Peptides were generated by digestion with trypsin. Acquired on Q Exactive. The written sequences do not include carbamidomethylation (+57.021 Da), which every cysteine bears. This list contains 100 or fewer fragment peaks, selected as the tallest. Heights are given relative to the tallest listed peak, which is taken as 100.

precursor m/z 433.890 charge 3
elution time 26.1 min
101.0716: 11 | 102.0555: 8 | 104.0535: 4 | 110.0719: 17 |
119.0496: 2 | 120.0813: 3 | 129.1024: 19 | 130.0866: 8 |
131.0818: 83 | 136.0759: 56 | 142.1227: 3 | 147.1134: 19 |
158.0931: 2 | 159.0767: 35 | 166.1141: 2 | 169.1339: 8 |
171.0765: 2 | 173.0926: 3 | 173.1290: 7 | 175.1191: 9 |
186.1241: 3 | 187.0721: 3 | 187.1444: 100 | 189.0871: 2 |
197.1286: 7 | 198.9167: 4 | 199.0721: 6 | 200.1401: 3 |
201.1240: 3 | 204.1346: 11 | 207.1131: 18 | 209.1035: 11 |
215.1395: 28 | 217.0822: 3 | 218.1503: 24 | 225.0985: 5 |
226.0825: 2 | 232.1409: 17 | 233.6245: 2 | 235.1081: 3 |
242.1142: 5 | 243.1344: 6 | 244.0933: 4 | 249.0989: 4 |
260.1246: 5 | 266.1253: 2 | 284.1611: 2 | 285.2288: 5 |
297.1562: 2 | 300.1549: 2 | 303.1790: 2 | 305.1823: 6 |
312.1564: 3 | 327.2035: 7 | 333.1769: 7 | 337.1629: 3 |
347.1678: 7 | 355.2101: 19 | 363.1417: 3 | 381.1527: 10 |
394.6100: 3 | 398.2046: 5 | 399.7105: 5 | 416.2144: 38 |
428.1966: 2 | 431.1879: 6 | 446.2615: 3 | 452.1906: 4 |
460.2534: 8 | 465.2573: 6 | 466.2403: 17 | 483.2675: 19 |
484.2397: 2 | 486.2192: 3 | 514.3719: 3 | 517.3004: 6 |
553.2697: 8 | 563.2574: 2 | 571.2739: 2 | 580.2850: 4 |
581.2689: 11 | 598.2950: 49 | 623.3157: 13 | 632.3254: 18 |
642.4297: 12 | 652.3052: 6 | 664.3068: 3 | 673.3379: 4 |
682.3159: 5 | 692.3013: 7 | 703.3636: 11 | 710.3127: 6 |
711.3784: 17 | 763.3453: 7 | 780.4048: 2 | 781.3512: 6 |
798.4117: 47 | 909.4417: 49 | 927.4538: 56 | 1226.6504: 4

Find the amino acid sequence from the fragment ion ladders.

Neutral mass 1298.648 Da (precursor m/z 433.890, 3+).

Reading from the C-terminal end, the y series starts at water plus a proton (19.018):
y1 147.1134: +128.0956 = K
y2 218.1503: +71.0369 = A
y3 355.2101: +137.0598 = H
y4 483.2675: +128.0574 = Q
y5 598.2950: +115.0275 = D
y6 711.3784: +113.0834 = L/I
y7 798.4117: +87.0333 = S
y8 927.4538: +129.0421 = E
Mass difference, last y ion to MH+: 372.20 = a gap that this step does not resolve

We read the b series from the N-terminus, starting from a proton (1.007):
b2 159.0767: +158.0694 = a gap that fits A + S, or G + T (order open)
b3 260.1246: +101.0479 = T

The complement of y 927.4538 lies 113.08 from b 260.1246: L/I

So far the sequence reads <158.0694>TLESLDQHAK, with masses in place of the unread parts. Read L as L or I.

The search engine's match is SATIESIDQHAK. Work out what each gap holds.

Gap 158.0694 -> SA (158.069)
The whole peptide comes to 1298.647 Da, against 1298.648 measured.

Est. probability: 0.99
Fragment ions: immonium Q at 101.0716, immonium E at 102.0555, immonium H at 110.0719, y1-H2O at 129.1024, y1-NH3 at 130.0866, a2 at 131.0818, y1 at 147.1134, b2 at 159.0767, internal AT at 173.0926, internal TI-CO at 187.1444, internal ES-CO at 189.0871, internal TI-H2O at 197.1286, internal ES-H2O at 199.0721, y2-H2O at 200.1401, y2-NH3 at 201.1240, internal HA at 209.1035, internal TI at 215.1395, internal ES at 217.0822, y2 at 218.1503, y4-NH3++ at 233.6245, b3-H2O at 242.1142, internal IE at 243.1344, internal DQ at 244.0933, b3 at 260.1246, internal QH at 266.1253, internal QHA at 337.1629, y3 at 355.2101, internal DQH at 381.1527, y7++ at 399.7105, internal DQHA at 452.1906, y4-H2O at 465.2573, y4-NH3 at 466.2403, y4 at 483.2675, b5-H2O at 484.2397, b6-H2O at 571.2739, y5-H2O at 580.2850, y5-NH3 at 581.2689, y5 at 598.2950, y6 at 711.3784, y7-H2O at 780.4048, y7 at 798.4117, y8-H2O at 909.4417, y8 at 927.4538
Apparently also in the isolation window: YADALDAK, 2+, precursor 433.72. Ions: b2 at 235.1081, y3 at 333.1769, y4 at 446.2615, y5 at 517.3004, y6 at 632.3254, y7 at 703.3636